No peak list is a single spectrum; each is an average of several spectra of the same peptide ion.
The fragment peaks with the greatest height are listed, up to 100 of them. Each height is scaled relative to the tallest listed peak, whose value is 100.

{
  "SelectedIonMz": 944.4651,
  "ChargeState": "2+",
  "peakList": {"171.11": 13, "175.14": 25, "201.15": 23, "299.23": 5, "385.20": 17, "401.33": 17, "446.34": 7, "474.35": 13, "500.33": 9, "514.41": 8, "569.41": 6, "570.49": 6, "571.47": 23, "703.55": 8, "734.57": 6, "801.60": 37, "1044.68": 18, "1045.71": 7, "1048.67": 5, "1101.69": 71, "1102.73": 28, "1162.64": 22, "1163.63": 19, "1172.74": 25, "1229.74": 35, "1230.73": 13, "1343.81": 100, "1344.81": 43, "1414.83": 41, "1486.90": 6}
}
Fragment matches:
- 175.14: y1
- 401.33: y3
- 514.41: y4
- 571.47: y5
- 801.60: y7
- 1044.68: y10
- 1101.69: y11
- 1172.74: y12
- 1229.74: y13
- 1343.81: y15
- 1414.83: y16
- 201.15: b2
- 474.35: b5
- 734.57: y17-18(2+)
- 385.20: b4-18
- 446.34: a5
- 1045.71: y10 isotope
- 1102.73: y11 isotope
- 1230.73: y13 isotope
- 1344.81: y15 isotope
Ranked matches:
#1 AESDAAGGGAGAGDVMGLLLR 99%
PTMs: none
Formula: C77H130N24O29S
Bonds covered: 12 of 20

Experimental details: The sample was prepared from Zea mays. Fragmentation method: HCD. MS2 resolution: low (0.5 m/z tolerance).